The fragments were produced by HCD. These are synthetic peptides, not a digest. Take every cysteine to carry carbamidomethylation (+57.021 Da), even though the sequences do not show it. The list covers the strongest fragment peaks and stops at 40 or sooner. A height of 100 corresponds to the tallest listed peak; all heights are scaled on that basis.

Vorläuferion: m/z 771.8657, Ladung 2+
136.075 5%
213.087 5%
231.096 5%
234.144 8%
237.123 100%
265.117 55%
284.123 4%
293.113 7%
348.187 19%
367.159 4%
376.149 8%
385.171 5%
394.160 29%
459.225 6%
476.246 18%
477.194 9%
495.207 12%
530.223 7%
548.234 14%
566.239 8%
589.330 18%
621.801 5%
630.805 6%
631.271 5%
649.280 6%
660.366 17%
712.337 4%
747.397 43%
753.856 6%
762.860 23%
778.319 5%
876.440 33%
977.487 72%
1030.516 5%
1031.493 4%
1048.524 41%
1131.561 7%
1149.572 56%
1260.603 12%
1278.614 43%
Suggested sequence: TYETATESALQNSK, probability 99%
Share of listed intensity explained: 94%; Bonds covered: 11 of 13; Observed mass: 1541.717 Da
Labelled peaks: 136.075 [immonium Y], 213.087 [internal ET-H2O], 231.096 [internal ET], 234.144 [y2], 237.123 [a2], 265.117 [b2], 293.113 [internal YE], 348.187 [y3], 376.149 [b3-H2O], 394.160 [b3], 476.246 [y4], 477.194 [b4-H2O], 495.207 [b4], 548.234 [b5-H2O], 566.239 [b5], 589.330 [y5], 630.805 [y12-H2O^2+], 649.280 [b6-H2O], 660.366 [y6], 712.337 [y13-H2O^2+], 747.397 [y7], 762.860 [parent-H2O^2+], 778.319 [b7-H2O], 876.440 [y8], 977.487 [y9], 1030.516 [y10-H2O], 1031.493 [y10-NH3], 1048.524 [y10], 1131.561 [y11-H2O], 1149.572 [y11], 1260.603 [y12-H2O], 1278.614 [y12]